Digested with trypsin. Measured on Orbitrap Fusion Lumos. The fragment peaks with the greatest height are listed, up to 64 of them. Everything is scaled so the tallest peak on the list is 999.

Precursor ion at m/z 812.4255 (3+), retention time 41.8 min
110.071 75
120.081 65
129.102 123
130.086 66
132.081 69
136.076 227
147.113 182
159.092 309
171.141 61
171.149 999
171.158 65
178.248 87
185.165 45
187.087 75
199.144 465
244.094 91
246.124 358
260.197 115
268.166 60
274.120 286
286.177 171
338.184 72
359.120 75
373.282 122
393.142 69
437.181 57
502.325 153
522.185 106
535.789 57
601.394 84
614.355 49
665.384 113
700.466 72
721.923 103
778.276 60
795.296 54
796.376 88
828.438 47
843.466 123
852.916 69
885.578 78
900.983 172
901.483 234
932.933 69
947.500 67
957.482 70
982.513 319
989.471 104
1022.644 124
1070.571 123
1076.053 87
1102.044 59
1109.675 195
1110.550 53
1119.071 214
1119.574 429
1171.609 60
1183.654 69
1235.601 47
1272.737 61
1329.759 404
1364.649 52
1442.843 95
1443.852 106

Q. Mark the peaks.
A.
  110.071 immonium H
  129.102 y1-H2O
  130.086 y1-NH3
  136.076 immonium Y
  147.113 y1
  159.092 immonium W
  171.149 a2
  199.144 b2
  244.094 int. NE
  246.124 int. SW-CO
  260.197 y2
  268.166 b3-H2O
  274.120 int. SW
  286.177 b3
  359.120 int. DNE
  373.282 y3
  393.142 int. YDN
  437.181 int. SWY
  502.325 y4
  522.185 int. YDNE
  601.394 y5
  665.384 y11++
  700.466 y6
  721.923 y12++
  843.466 y14++
  885.578 y7
  900.983 y15++
  901.483 y15++ isotope
  982.513 y16++
  1022.644 y8
  1109.675 y9
  1110.550 y18-NH3++
  1119.071 y18++
  1119.574 y18++ isotope
  1272.737 y10
  1329.759 y11
  1442.843 y12
  1443.852 y12 isotope

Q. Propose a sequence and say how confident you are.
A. {"VVSWYDNEIGYSHK[Carbamidomethyl]VVELIK": "highly likely, 85%", "VVSWYDNEIGYSH[Carbamidomethyl]KVVELIK": "less likely, 5%"}
The site of the modification is ambiguous.

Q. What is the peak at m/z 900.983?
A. m/z 900.983, ion y15++, the last 15 residues (DNEIGYSHKVVELIK), charge 2+.

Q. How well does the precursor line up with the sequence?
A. We calculate m/z 812.4250, so the error is +0.6 ppm.